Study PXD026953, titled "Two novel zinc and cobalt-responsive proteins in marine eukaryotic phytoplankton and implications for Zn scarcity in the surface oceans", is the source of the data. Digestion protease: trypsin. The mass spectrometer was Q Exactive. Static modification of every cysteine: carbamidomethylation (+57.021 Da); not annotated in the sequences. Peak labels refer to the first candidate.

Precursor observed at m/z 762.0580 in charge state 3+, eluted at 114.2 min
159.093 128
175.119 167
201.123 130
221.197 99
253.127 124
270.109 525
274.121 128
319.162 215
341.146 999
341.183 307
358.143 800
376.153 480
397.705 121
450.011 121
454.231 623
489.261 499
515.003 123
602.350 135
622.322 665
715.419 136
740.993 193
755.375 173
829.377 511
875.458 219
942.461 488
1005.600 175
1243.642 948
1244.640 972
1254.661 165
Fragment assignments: 201.123: a2+ | 270.109: internal PGD | 274.121: internal CL | 319.162: y3+ | 341.146: internal PAGD | 358.143: b3-H2O+ | 376.153: b3+ | 454.231: internal PAGDI | 489.261: y5+ | 602.350: y6+ | 622.322: y12++ | 829.377: b8+ | 875.458: y8+ | 942.461: b9+ | 1243.642: y12+ | 1244.640: y12+ isotope
Leading candidate: EVM(ox)IPAGDIVPGDVCLLGLGDK (prob. 90%)
Modified residues: oxidation on M3
Chemical formula: C99H166N24O33S2
Calculated mass: 2283.1491 Da
Precursor mass error: +1.4 ppm
Bonds covered: 8 of 21
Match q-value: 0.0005
From protein: P-type sodium-transporting ATPase4 (THAPSDRAFT_34487, B8C1L0)
Precursor neutral mass: 2283.152 Da
Order not fixed by the main ion series: E1-M3, I4-D8, P11-V14, C15-L16, G18-L19, G20-K22